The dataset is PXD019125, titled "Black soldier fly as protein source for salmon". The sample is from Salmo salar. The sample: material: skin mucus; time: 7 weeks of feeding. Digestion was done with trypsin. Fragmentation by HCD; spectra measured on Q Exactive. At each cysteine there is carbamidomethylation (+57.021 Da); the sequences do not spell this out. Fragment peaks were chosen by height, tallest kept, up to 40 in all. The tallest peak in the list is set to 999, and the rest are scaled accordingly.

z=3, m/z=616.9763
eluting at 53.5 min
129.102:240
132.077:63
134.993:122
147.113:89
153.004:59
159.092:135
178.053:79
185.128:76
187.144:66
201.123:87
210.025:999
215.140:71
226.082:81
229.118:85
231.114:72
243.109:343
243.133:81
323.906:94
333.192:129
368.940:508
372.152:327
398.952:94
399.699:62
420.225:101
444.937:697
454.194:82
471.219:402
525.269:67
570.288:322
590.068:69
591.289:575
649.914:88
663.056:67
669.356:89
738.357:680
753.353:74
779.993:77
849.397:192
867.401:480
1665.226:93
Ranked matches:
1. NQEVVVEALEFGNSWK (confidence 0.99)
Modified residues: none | Formula: C83H125N21O27 | Theoretical neutral mass: 1847.9054 Da | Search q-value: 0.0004
Peak identities: 129.102 (y1-H2O) | 147.113 (y1) | 159.092 (imm. W) | 185.128 (int AL) | 201.123 (int EV-CO) | 215.140 (int LE-CO) | 226.082 (b2-NH3) | 229.118 (int EV) | 243.109 (b2) | 243.133 (int LE) | 333.192 (y2) | 372.152 (b3) | 420.225 (y3) | 454.194 (b4-NH3) | 471.219 (b4) | 570.288 (b5) | 591.289 (y5) | 669.356 (b6) | 738.357 (y6) | 849.397 (y7-H2O) | 867.401 (y7)